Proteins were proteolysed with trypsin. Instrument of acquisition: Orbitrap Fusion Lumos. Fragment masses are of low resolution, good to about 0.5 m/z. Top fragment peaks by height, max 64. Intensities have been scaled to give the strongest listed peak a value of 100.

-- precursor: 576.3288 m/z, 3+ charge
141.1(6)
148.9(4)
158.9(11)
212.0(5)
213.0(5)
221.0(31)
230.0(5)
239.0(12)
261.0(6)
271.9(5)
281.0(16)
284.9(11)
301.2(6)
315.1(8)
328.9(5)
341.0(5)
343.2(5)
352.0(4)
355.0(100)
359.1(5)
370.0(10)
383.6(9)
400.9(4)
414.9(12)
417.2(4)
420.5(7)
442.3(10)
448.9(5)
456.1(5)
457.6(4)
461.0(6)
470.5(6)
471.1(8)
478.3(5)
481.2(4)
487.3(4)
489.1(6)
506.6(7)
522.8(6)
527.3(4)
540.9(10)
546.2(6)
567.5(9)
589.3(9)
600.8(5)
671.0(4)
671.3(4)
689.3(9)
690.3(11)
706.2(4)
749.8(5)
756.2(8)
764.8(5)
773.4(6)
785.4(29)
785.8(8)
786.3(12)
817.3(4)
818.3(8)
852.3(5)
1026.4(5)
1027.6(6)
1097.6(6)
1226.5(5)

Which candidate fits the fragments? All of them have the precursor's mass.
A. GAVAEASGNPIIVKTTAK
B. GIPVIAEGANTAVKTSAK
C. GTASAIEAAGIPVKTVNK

C, peptide GTASAIEAAGIPVKTVNK. Matched b and y ions per candidate: 1 for A, 1 for B and 12 for C.

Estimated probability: 99%
Assigned peaks:
261.0,y(2)
589.3,y(5)
785.4,y(7)
478.3,y(9)(2+)
1026.4,y(10)
1097.6,y(11)
471.1,y(14)(3+)
158.9,b(2)
230.0,b(3)
414.9,b(10)(2+)
671.3,y(6)-NH3
141.1,b(2)-H2O
212.0,b(3)-H2O
370.0,b(5)-H2O